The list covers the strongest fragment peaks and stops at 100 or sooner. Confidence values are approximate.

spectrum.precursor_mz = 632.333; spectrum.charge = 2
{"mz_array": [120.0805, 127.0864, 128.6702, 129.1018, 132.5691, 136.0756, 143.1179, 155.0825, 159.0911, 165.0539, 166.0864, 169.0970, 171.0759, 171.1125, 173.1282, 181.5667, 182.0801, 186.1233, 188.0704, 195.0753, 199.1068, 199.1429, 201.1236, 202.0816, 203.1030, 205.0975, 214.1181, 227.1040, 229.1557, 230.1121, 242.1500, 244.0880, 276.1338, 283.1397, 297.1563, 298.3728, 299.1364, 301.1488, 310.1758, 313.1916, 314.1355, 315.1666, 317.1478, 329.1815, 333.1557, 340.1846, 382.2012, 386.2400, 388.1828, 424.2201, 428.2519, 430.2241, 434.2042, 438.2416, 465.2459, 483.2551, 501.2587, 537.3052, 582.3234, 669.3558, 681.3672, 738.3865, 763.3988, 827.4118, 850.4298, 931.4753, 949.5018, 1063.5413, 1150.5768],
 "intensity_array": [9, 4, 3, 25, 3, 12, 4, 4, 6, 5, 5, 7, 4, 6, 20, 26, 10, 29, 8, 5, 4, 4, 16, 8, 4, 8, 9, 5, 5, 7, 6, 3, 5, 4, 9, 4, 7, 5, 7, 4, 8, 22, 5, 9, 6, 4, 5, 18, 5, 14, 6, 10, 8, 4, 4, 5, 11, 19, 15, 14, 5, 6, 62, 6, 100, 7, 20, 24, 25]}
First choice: LSNVSPELGGKY (prob. 99%)
Modifications: none
Molecular formula: C56H90N14O19
Calculated mass: 1262.6507 Da
Share of listed intensity explained: 62%
Backbone bonds with an ion: 9 of 11
Source protein: Myelin-associated glycoprotein (MAG, P20916)
Location: 104-115
Measured neutral mass: 1262.651 Da
Identified fragments:
* 136.0756 = Y immonium
* 143.1179 = int(LG-CO)
* 171.1125 = int(LG)
* 173.1282 = a2
* 182.0801 = y1
* 186.1233 = int(GK)
* 199.1068 = int(PE-CO)
* 201.1236 = b2
* 202.0816 = int(SN)
* 214.1181 = int(NV)
* 227.1040 = int(PE)
* 283.1397 = int(SNV-H2O)
* 297.1563 = b3-H2O
* 301.1488 = int(SNV)
* 310.1758 = y2
* 314.1355 = int(SPE)
* 315.1666 = b3
* 340.1846 = int(PEL)
* 382.2012 = y7^2
* 388.1828 = int(SNVS)
* 424.2201 = y4
* 483.2551 = b5-H2O
* 537.3052 = y5
* 582.3234 = int(PELGGK)
* 763.3988 = y7
* 850.4298 = y8
* 949.5018 = y9
* 1063.5413 = y10
* 1150.5768 = y11

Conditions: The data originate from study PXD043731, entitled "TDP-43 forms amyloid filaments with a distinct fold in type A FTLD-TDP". The sample was sourced from Homo sapiens. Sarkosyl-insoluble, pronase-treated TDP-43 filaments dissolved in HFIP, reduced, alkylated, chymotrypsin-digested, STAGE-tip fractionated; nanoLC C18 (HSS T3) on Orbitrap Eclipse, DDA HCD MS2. Digestion of the proteins employed chymotrypsin. Acquisition: HCD on Orbitrap Eclipse.